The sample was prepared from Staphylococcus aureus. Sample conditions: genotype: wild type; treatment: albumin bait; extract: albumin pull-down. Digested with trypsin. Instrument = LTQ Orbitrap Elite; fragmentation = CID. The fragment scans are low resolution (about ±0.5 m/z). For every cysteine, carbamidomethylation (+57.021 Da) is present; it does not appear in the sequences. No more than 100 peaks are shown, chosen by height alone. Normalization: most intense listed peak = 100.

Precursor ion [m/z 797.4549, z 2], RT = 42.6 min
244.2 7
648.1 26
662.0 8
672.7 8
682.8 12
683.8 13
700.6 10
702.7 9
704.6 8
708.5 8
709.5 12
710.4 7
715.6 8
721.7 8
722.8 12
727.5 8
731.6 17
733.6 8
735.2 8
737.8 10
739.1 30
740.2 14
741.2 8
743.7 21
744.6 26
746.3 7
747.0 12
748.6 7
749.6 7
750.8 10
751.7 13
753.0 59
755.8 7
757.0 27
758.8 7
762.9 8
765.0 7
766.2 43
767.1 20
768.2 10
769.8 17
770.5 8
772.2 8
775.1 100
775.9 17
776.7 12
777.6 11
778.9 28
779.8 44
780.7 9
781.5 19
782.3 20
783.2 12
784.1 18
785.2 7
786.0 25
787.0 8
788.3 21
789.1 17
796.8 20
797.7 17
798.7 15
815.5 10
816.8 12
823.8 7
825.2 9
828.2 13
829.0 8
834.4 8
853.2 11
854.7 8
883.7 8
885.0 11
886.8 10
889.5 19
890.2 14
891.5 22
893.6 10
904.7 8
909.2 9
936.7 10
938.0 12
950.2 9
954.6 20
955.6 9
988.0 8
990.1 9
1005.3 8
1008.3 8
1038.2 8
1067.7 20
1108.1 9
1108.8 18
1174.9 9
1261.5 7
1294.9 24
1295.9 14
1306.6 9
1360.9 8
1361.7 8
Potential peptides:
- WLGGLLTNYKTISK [favoured]
- WLGGILTNYKTISK [outside chance]
Precursor neutral mass: 1592.895 Da
Peak labels (top candidate):
954.6,y8
1067.7,y9
1294.9,y12
648.1,y12(2+)
704.6,y13(2+)
1360.9,b12
955.6,y8 iso1
1295.9,y12 iso1
1361.7,b12 iso1